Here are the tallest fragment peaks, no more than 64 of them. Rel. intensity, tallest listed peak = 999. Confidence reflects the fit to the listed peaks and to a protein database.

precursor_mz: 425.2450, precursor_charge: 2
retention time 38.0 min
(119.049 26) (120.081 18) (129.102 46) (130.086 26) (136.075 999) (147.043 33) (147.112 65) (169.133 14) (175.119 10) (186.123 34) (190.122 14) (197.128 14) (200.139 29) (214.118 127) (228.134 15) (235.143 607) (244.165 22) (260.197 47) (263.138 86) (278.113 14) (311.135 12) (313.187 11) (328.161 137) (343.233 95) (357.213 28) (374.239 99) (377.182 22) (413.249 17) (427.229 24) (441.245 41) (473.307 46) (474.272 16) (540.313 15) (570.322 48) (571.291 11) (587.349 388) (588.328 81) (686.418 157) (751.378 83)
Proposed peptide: YVNVNIK 99%
PTMs: none | Calculated mass: 848.4756 Da | Mass error: -0.2 ppm | Explained intensity: 86% | Cleavages seen: 6 of 6 | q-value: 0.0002
Annotation:
m/z 129.102: y1-H2O
m/z 130.086: y1-NH3
m/z 136.075: imm Y
m/z 147.112: y1
m/z 186.123: int. VN-CO
m/z 200.139: int. NI-CO
m/z 214.118: int. VN
m/z 228.134: int. NI
m/z 235.143: a2
m/z 260.197: y2
m/z 263.138: b2
m/z 313.187: int. VNV
m/z 328.161: int. NVN
m/z 357.213: y3-NH3
m/z 374.239: y3
m/z 377.182: b3
m/z 427.229: int. VNVN
m/z 441.245: int. NVNI
m/z 473.307: y4
m/z 570.322: y5-NH3
m/z 587.349: y5
m/z 686.418: y6

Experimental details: Species of origin: Marchantia polymorpha. Sample conditions: run type: fraction series; material: thallus with rhizoids; pooled conditions: Tak-1, Tak-2, Mpfer-1, Mpmri-1; extract: strong cation exchange fractionation; fraction: SCX fraction 6. Proteins were proteolysed with trypsin. Run on Q Exactive Plus, fragmented with HCD.